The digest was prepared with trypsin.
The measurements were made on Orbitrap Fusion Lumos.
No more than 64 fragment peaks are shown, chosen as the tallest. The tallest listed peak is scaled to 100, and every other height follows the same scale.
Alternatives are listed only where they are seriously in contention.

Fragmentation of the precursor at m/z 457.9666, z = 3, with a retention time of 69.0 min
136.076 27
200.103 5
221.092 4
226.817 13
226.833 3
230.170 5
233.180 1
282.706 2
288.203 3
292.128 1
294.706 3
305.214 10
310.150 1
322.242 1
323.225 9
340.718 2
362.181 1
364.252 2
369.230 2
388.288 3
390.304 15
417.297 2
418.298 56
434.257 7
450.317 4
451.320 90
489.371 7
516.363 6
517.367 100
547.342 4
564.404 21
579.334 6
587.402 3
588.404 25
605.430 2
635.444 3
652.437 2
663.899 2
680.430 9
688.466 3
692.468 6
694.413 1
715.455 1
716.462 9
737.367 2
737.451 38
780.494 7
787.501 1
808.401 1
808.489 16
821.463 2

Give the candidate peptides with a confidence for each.
(tmtpro)-LVYGAIK(tmtpro) (0.99)

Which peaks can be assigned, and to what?
136.076 immonium Y, 221.092 internal YG, 282.706 y(2)++, 292.128 internal YGA, 305.214 whole tag, 390.304 a(1), 418.298 b(1), 451.320 y(1), 489.371 a(2), 517.367 b(2), 564.404 y(2), 635.444 y(3), 652.437 a(3), 680.430 b(3), 692.468 y(4), 737.451 b(4), 780.494 a(5), 808.489 b(5)